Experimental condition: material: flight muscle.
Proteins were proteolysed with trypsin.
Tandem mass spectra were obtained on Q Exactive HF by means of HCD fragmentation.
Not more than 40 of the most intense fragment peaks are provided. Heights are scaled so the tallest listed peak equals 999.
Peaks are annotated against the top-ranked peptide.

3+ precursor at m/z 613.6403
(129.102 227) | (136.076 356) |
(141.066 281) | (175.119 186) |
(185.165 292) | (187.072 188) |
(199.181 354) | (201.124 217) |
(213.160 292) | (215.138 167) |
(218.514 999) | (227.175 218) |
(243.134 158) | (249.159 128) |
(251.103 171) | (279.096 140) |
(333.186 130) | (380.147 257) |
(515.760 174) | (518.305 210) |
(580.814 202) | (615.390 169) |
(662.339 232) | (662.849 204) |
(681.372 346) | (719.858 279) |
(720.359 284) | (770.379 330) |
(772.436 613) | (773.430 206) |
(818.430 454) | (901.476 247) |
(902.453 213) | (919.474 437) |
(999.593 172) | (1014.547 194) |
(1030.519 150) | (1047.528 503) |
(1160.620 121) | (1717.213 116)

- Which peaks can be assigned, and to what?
  y(1) +R (175.12); y(3) +AS (333.19); y(4) +K[+57.0215] (518.31); y(5) +Y (681.37); y(6) +H (818.43); y(7) +T (919.47); y(8) +Q (1047.53); y(9) +I (1160.62); y(9)++ (580.81); y(10)++ +Y (662.34); y(11)++ +D (719.86); y(12)++ +T (770.38); b(2) +AD (187.07); y(7)-H2O (901.48); y(7)-NH3 (902.45); y(8)-NH3 (1030.52); y(8)-NH3++ (515.76); internal LT (215.14); internal DY-CO (251.10); internal DY (279.10); internal TDY (380.15); immonium Y (136.08); y(11)++ isotope (720.36)

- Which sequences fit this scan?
  ADLTDYIQTHYK[+57.0215]ASR [90%]

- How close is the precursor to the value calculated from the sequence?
  A theoretical m/z of 613.6392 puts the error at +1.7 ppm.

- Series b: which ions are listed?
  b2.

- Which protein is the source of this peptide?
  Mitochondrial-processing peptidase subunit beta (UQCR-C1, Q9VFF0), residues 207 to 221.

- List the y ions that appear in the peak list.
  y1, y3, y4, y5, y6, y7, y8, y9, y10, y11 and y12.